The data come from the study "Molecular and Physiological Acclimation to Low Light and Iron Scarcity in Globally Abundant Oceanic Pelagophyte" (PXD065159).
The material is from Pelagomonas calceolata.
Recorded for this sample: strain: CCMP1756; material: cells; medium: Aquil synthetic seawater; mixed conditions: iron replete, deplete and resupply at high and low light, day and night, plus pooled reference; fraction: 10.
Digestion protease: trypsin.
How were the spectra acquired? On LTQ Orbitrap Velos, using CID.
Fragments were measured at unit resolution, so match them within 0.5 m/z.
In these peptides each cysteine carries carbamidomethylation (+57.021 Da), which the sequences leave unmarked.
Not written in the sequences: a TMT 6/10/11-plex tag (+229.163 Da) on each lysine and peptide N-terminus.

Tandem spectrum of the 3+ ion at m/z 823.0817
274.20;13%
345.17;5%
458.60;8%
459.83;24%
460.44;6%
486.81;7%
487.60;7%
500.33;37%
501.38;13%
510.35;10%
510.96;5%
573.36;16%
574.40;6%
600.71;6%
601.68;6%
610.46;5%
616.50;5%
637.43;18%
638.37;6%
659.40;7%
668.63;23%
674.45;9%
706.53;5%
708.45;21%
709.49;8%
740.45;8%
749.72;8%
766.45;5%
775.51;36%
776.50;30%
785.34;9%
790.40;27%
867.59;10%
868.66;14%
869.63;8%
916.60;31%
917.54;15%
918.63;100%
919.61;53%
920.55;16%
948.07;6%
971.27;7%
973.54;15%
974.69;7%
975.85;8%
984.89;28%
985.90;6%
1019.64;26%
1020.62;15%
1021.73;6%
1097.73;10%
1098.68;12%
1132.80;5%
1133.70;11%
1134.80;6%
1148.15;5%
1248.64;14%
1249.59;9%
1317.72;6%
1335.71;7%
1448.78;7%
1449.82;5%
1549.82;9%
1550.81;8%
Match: DIDTELGCDSLTPIAHPEVR
ID confidence: 99%
Elemental formula: C102[13C]4H172N27[15N]O37S
Theoretical neutral mass: 2466.2263 Da
Mass error: -1.2 ppm
Share of listed intensity explained: 67%
Cleavages seen: 13 of 19
Source protein: NAD-dependent epimerase/dehydratase domain-containing protein (PCAL00307_LOCUS16450, A0A7S4A1T3)
Organism: Pelagomonas calceolata
Residues the ladder does not order: I2-D3, E5-G7, P13-I14, P17-E18, V19-R20
Matched peaks:
274.20: y2
345.17: b1
459.83: y8^2
500.33: y4
501.38: y4 13C
510.35: y9^2
573.36: b3
574.40: b3 13C
610.46: y11^2
637.43: y5
638.37: y5 13C
668.63: b10^2
674.45: b4
708.45: y6
709.49: y6 13C
766.45: b12-18^2
775.51: b12^2
918.63: y8
919.61: y8 13C
948.07: y17^2
973.54: b7
974.69: b7 13C
984.89: b16^2
1019.64: y9
1020.62: y9 13C
1097.73: b18^2
1132.80: y10
1133.70: b8
1134.80: b8 13C
1248.64: b9
1249.59: b9 13C
1335.71: b10
1448.78: b11
1449.82: b11 13C
1549.82: b12
1550.81: b12 13C